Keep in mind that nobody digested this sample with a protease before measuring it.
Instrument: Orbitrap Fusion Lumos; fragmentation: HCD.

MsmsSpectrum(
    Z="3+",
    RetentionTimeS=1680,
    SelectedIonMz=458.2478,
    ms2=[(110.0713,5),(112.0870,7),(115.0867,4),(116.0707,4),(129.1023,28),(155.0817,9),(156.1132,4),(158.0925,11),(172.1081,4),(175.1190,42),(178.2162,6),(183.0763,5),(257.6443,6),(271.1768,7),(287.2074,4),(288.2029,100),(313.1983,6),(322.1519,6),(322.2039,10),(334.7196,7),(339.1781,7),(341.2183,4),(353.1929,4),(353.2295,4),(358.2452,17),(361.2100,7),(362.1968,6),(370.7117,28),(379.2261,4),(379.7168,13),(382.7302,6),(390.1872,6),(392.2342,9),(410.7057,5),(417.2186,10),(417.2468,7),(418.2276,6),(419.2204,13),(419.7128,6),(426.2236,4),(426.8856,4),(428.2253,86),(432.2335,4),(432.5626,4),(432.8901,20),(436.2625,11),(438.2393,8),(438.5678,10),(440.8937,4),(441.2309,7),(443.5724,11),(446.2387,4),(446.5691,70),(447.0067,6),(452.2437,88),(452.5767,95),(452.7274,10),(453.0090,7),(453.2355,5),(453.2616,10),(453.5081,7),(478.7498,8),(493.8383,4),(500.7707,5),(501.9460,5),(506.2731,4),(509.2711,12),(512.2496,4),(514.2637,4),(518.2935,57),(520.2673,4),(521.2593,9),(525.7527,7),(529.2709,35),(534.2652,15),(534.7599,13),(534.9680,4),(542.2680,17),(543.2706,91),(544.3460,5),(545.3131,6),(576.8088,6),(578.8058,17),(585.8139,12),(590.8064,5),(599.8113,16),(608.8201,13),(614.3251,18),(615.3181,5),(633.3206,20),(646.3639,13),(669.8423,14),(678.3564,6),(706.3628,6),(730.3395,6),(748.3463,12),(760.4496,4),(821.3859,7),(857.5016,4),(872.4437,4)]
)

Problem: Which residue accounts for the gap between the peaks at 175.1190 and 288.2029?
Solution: Measured gap 113.0839 versus residue mass 113.0841: a match to leucine or isoleucine (L/I).

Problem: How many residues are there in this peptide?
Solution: The peptide is 11 residues long.

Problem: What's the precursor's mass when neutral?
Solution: M = (m/z − 1.00728) × 3 = 1371.722 Da.

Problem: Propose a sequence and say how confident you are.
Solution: QARLRDDTELR
Certainty: firm, 99%

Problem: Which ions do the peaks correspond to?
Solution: 288.2029 y2; 452.5767 prec-NH3³⁺; 543.2706 b9²⁺; 452.2437 prec-H2O³⁺; 428.2253 b7²⁺; 518.2935 y4; 175.1190 y1; 370.7117 b6²⁺; 633.3206 y5; 614.3251 y10-NH3²⁺; 578.8058 y9-NH3²⁺; 599.8113 b10²⁺; 534.2652 b9-H2O²⁺; 419.2204 b7-H2O²⁺; 534.7599 b9-NH3²⁺; 748.3463 y6; 509.2711 y8²⁺; 158.0925 y1-NH3; 452.7274 y7²⁺; 478.7498 b8²⁺; 417.2468 y3; 271.1768 y2-NH3; 112.0870 imm(R-NH3); 339.1781 b3-NH3; 419.7128 b7-NH3²⁺; 313.1983 b5²⁺; 730.3395 y6-H2O; 362.1968 b6-NH3²⁺; 183.0763 b2-NH3; 590.8064 b10-H2O²⁺; 172.1081 a2

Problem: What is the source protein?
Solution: Fumarylacetoacetase (FAH, P16930), residues 93 to 103.